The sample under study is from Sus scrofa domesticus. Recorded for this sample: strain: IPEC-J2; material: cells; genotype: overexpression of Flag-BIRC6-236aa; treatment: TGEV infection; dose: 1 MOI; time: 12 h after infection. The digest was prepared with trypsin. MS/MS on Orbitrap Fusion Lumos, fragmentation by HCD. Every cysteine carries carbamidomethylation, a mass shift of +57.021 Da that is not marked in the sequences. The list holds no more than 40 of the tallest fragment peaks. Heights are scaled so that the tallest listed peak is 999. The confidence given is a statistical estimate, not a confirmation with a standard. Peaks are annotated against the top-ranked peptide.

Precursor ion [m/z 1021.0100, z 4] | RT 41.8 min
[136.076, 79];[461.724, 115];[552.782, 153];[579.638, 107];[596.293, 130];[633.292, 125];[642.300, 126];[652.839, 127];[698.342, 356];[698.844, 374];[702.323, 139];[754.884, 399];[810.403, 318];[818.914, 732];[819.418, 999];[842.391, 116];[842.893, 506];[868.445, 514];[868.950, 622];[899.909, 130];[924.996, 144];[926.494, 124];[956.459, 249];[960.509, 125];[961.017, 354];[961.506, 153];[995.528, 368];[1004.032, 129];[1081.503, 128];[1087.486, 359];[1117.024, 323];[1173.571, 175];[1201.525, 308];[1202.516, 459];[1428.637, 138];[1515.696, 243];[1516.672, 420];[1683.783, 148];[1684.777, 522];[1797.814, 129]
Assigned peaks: 136.076 is Y immonium, 461.724 is b(7)++, 552.782 is b(9)-H2O++, 633.292 is b(10)-NH3++, 642.300 is y(12)-H2O++, 698.342 is b(11)++, 698.844 is b(11)++ isotope, 702.323 is y(6)+, 754.884 is b(12)++, 810.403 is b(13)-NH3++, 818.914 is b(13)++, 819.418 is b(13)++ isotope, 842.893 is y(17)++, 868.445 is b(14)++, 868.950 is b(14)++ isotope, 899.909 is y(18)++, 924.996 is b(15)++, 956.459 is y(19)++, 960.509 is b(16)++, 995.528 is b(17)-NH3++, 1004.032 is b(17)++, 1081.503 is y(21)++, 1087.486 is y(10)+, 1117.024 is y(22)++, 1173.571 is y(23)++, 1202.516 is y(11)+, 1516.672 is y(15)+, 1684.777 is y(17)+
Peptide call: QRLEEEHVTCLLQVLASYINPASGAVN(deam)GEAQSSHESR - favoured; QRLEEEHVTCLLQVLASYIN(deam)PASGAVNGEAQSSHESR - outside chance